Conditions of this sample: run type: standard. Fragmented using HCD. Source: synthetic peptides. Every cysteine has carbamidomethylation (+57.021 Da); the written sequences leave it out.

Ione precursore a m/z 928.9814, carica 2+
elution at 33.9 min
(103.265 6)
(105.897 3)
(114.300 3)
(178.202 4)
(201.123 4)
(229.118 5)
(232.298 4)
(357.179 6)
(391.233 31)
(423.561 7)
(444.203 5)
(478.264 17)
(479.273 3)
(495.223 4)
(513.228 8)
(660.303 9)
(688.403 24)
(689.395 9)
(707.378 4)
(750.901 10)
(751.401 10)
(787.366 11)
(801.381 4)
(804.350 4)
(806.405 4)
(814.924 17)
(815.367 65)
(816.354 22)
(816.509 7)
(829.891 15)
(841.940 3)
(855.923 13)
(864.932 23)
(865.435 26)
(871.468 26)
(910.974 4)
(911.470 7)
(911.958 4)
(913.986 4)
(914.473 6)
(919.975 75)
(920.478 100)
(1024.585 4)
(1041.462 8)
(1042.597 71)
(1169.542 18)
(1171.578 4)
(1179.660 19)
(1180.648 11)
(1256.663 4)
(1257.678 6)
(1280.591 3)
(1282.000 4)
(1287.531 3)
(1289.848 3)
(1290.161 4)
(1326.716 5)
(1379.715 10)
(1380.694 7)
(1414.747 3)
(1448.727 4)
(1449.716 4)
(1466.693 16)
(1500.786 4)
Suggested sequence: DIQSSFHPEKPISPFK (99%)
PTMs: none
Elemental formula: C86H129N21O25
Precursor error: +0.8 ppm
Matched intensity: 71%
Backbone bonds with an ion: 12 of 15
Measured neutral mass: 1855.948 Da
Identified fragments:
(103.265 6) "?"
(105.897 3) "?"
(114.300 3) "?"
(178.202 4) "?"
(201.123 4) "a2"
(229.118 5) "b2"
(232.298 4) "?"
(357.179 6) "b3"
(391.233 31) "y3"
(423.561 7) "?"
(444.203 5) "b4"
(478.264 17) "y4"
(479.273 3) "?"
(495.223 4) "?"
(513.228 8) "b5-H2O"
(660.303 9) "b6-H2O"
(688.403 24) "y6"
(689.395 9) "?"
(707.378 4) "y12^2+"
(750.901 10) "y13^2+"
(751.401 10) "y13^2+ isotope"
(787.366 11) "?"
(801.381 4) "?"
(804.350 4) "?"
(806.405 4) "y14-NH3^2+"
(814.924 17) "y14^2+"
(815.367 65) "b7"
(816.354 22) "?"
(816.509 7) "y7"
(829.891 15) "?"
(841.940 3) "?"
(855.923 13) "b15^2+"
(864.932 23) "?"
(865.435 26) "?"
(871.468 26) "y15^2+"
(910.974 4) "?"
(911.470 7) "?"
(911.958 4) "?"
(913.986 4) "?"
(914.473 6) "?"
(919.975 75) "precursor-H2O^2+"
(920.478 100) "precursor-NH3^2+"
(1024.585 4) "y9-H2O"
(1041.462 8) "b9"
(1042.597 71) "y9"
(1169.542 18) "b10"
(1171.578 4) "?"
(1179.660 19) "y10"
(1180.648 11) "?"
(1256.663 4) "?"
(1257.678 6) "?"
(1280.591 3) "?"
(1282.000 4) "?"
(1287.531 3) "?"
(1289.848 3) "?"
(1290.161 4) "?"
(1326.716 5) "y11"
(1379.715 10) "b12"
(1380.694 7) "?"
(1414.747 3) "?"
(1448.727 4) "b13-H2O"
(1449.716 4) "b13-NH3"
(1466.693 16) "?"
(1500.786 4) "y13"